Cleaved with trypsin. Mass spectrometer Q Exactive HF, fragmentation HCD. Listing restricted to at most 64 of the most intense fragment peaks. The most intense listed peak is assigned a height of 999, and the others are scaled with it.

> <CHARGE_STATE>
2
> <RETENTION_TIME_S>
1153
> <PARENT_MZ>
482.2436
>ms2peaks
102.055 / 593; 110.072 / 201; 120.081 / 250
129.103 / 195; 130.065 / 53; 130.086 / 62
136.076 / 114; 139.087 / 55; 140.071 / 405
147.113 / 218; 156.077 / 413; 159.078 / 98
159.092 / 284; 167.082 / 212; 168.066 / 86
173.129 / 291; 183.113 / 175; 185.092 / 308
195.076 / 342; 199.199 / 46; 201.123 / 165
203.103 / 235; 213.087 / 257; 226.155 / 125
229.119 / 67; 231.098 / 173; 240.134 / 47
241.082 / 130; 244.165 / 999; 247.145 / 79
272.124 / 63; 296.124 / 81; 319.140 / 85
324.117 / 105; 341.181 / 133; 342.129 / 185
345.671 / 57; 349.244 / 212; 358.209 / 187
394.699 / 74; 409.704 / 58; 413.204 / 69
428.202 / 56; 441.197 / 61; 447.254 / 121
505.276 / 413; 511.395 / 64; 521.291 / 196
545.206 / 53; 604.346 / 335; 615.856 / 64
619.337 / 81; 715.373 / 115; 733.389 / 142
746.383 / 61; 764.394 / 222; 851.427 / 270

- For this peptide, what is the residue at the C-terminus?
  Lysine (K)

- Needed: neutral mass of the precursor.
  Multiplying (m/z − 1.00728) by 2 gives a neutral mass of 962.473 Da.

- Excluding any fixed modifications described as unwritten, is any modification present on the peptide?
  No, nothing to report.

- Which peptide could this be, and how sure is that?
  ETEVFNPK - 99%

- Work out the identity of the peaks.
  a1 (102.055); F immonium (120.081); y1-18 (129.103); y1-17 (130.086); y1 (147.113); int(EV-28) (201.123); a2 (203.103); b2-18 (213.087); y2-18 (226.155); int(EV) (229.119); b2 (231.098); y2 (244.165); int(VF) (247.145); y3-17 (341.181); b3-18 (342.129); y3 (358.209); b4-18 (441.197); y4 (505.276); y5 (604.346); y6-18 (715.373); y6 (733.389)

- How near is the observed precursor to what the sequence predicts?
  The m/z should be 482.2427 in theory, so the error is +1.8 ppm.

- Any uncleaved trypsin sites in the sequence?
  None present.